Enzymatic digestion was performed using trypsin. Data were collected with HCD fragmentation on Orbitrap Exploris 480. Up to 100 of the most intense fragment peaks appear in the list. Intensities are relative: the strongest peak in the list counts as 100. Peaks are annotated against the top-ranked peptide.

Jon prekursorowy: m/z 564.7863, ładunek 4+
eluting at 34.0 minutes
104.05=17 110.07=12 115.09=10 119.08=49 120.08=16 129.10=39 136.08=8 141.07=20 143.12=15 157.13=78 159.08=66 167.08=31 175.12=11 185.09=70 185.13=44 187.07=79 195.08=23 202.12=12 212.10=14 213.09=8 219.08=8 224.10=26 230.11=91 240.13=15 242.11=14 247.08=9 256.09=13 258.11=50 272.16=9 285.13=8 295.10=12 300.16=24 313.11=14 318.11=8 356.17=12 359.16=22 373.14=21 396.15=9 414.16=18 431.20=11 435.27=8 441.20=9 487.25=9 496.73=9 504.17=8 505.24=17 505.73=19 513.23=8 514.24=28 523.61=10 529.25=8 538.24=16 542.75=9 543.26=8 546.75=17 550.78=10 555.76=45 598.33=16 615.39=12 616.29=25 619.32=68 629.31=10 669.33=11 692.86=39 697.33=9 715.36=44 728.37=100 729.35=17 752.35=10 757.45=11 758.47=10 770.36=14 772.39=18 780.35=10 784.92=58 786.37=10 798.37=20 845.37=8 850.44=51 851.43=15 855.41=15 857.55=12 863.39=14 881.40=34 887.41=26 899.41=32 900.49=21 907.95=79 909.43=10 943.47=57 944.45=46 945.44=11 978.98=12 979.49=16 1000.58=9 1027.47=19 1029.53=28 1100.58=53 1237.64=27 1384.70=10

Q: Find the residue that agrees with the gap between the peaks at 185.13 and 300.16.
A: Here the gap is 115.03, a match for aspartate (D) with its residue mass of 115.03.

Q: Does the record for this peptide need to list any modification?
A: No, none.

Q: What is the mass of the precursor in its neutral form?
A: The calculation (m/z − 1.00728) × 4 returns 2255.116 Da.

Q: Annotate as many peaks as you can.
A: imm M 104.05; imm H 110.07; imm F 120.08; imm Y 136.08; a2 157.13; y1 175.12; b2 185.13; int(ADA) 258.11; a3 272.16; b3 300.16; int(ADM) 318.11; int(AFH) 356.17; int(DAAD) 373.14; int(ADMI) 431.20; y3 435.27; y13+++ 523.61; y9++ 550.78; y4 598.33; y10++ 619.32; y16+++ 629.31; y11++ 692.86; y12++ 728.37; y13++ 784.92; y14++ 850.44; y7 900.49; y15++ 907.95; y16++ 943.47; y17++ 978.98; y17++ isotope 979.49; y8 1029.53; y9 1100.58; y10 1237.64; y11 1384.70

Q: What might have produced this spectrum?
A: LADAADMIAFHAESSKYLFR
Confidence: very strong

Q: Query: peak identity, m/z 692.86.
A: m/z 692.86 is identified as y11++, representing the last 11 residues (FHAESSKYLFR), charge 2+.

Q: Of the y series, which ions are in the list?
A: y1, y3, y4, y7, y8, y9, y10, y11, y12, y13, y14, y15, y16 and y17.

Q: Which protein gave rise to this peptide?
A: Ribulose-phosphate 3-epimerase (rpe, Q6LY77, Methanococcus maripaludis), residues 78 to 97.